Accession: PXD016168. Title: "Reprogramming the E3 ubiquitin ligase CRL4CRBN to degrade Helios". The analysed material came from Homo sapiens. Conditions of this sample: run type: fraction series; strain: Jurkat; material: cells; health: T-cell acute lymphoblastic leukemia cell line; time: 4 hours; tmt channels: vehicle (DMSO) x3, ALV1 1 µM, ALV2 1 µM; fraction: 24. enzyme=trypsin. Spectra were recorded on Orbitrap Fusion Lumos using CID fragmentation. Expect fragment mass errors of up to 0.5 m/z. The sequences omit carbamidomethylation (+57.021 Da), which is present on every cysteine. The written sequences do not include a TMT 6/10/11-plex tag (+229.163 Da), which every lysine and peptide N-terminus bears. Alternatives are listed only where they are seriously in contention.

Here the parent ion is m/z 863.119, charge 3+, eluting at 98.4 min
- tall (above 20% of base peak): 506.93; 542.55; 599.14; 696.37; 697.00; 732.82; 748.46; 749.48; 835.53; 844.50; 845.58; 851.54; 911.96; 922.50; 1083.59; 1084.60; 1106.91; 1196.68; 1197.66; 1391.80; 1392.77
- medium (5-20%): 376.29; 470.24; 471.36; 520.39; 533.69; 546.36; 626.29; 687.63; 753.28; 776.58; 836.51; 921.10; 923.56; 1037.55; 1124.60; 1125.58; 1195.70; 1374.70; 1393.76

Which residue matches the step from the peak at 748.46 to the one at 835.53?
The gap is 87.07, which matches serine (S), residue mass 87.03.

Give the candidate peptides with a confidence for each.
AASSPSNPAALPVASDSSPMGSK [high]

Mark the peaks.
376.29: y1
520.39: y3
748.46: y5
835.53: y6
922.50: y7
1037.55: y8
1124.60: y9
1195.70: y10
1391.80: y12
696.37: y12(2+)
753.28: y13(2+)
546.36: b4
844.50: b7
506.93: b9(2+)
1083.59: b10
542.55: b10(2+)
1196.68: b11
599.14: b11(2+)
1392.77: b13
697.00: b13(2+)
732.82: b14(2+)
1106.91: b22(2+)
1374.70: y12-NH3 or b13-H2O
749.48: y5 isotope
836.51: y6 isotope
1125.58: y9 isotope
1197.66: b11 isotope
1393.76: b13 isotope

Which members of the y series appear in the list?
y1, y3, y5, y6, y7, y8, y9, y10, y12 and y13.